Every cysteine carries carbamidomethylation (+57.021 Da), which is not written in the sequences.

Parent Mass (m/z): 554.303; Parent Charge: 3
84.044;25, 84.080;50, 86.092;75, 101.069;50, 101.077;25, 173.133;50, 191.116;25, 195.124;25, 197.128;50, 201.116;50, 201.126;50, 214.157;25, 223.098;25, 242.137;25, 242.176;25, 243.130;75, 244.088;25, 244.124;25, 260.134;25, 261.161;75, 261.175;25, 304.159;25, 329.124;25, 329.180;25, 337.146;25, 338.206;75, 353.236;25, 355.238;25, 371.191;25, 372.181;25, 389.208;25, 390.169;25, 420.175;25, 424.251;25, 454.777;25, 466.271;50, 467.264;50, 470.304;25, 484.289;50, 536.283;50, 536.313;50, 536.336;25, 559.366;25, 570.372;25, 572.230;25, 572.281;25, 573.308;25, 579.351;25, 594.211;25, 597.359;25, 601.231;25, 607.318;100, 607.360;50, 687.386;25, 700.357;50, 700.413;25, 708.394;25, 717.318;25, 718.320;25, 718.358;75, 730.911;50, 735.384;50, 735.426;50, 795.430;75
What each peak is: 84.04 -> Imm-E-H2O, 84.08 -> Imm-K-NH3, 214.16 -> a2, 260.13 -> y4-NH3^2, 304.16 -> y5^2, 329.18 -> internal SLQ, 338.21 -> b3-NH3, 355.24 -> b3, 372.18 -> y3-NH3, 389.21 -> y3, 466.27 -> b4-H2O, 536.28 -> y4, 579.35 -> b5-H2O, 597.36 -> b5, 607.32 -> y5, 708.39 -> b6-H2O, 718.36 -> y6-NH3, 735.38 -> y6, 795.43 -> b7-H2O
ID: QLIELESLQAFQNK, fairly confident
Modified residues: none
Molecular formula: C74H121N19O24
Matched intensity: 34%
Backbone bonds with an ion: 6 of 13
Source protein: Serine--tRNA ligase (serS, A0A1A9HGB8)
Residues: 42-55
Neutral mass: 1659.887 Da
Residues whose order the peaks leave open: Q1-I3, E4-L5, E6-L8, Q12-K14

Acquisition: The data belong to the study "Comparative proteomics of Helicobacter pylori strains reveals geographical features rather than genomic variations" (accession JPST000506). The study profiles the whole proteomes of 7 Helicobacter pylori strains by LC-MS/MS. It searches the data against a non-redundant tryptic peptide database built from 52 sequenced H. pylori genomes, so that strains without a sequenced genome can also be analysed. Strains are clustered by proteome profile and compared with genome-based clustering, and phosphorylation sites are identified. Recorded for this sample: organism: Helicobacter pylori. Peptides were produced with trypsin as the protease.